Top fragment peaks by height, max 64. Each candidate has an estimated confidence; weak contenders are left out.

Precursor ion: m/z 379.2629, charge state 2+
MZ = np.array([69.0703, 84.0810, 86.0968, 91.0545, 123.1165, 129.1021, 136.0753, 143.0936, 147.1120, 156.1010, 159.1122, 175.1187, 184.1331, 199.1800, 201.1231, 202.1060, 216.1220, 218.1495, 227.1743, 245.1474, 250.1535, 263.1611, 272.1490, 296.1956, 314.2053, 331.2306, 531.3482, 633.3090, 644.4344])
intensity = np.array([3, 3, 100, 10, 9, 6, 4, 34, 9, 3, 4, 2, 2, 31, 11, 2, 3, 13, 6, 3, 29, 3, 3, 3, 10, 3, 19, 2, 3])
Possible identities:
  ILSLIAK - favoured
  ILSLLAK - outside chance
These differ only by I and L, which have the same mass.
Annotation (top candidate):
147.11 → y1
218.15 → y2
331.23 → y3
531.35 → y5
644.43 → y6
227.17 → b2
314.21 → b3
129.10 → y1-H2O
201.12 → y2-NH3
296.20 → b3-H2O
199.18 → a2
84.08 → immonium K-NH3
86.10 → immonium L/I

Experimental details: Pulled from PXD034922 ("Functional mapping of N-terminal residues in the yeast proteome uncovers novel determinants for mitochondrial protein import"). The sample was prepared from Saccharomyces cerevisiae. The study tests whether N-terminal acetyltransferases NatA, NatB and NatC bind translating ribosomes that make specific sets of proteins, especially mitochondrial precursors for NatC. Protein A-tagged catalytic subunits (Ard1p, Nat3p, Mak3p) were immunoprecipitated by selective translating ribosome affinity purification, with an untagged strain as control. Co-purified proteins were identified by label-free LC-MS/MS in two independent experiments. Experimental condition: strain: BY4741; material: cells; genotype: NAT3-protein A tagged; treatment: bait Nat3p (NatB); extract: IgG affinity purification of translating ribosomes (sel-TRAP). Cleaved with trypsin. Precursors were fragmented using HCD; instrument: Q Exactive.